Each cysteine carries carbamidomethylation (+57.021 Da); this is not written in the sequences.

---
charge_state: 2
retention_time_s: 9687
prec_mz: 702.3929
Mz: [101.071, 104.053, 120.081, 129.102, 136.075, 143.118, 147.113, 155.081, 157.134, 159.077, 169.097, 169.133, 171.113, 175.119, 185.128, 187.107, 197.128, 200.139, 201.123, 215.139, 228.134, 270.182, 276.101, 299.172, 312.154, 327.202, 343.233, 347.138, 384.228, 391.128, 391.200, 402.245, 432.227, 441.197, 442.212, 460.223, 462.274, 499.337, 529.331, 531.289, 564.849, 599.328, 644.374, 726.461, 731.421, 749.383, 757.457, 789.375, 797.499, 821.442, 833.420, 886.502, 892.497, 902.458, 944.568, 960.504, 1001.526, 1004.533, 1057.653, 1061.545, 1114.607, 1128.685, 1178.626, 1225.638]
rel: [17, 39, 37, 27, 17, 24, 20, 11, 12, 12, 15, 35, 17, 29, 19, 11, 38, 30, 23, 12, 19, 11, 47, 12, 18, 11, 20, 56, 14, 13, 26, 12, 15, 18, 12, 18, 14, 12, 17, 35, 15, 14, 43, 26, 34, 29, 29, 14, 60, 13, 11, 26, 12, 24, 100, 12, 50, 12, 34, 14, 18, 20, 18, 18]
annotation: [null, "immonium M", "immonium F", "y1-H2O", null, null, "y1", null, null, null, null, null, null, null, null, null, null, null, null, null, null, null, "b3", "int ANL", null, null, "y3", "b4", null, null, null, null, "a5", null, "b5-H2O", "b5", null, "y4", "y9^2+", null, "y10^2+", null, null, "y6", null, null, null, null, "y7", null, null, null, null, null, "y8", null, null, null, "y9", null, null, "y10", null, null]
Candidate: SGMALFANLRPVK
Posterior probability: 99%
Modified residues: none
Formula: C63H106N18O16S
Mass error: -3.0 ppm
Explained intensity: 39%
Bond coverage: 8 of 12
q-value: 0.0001
Measured neutral mass: 1402.771 Da
Order taken from the database: S1-M3, N8-L9, P11-V12

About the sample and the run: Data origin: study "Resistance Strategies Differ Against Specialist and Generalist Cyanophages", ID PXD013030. The sample: organism: Synechococcus; treatment: cyanophage infection. Protein cleavage by trypsin. The peptide ions were fragmented by HCD; the mass spectrometer was Q Exactive.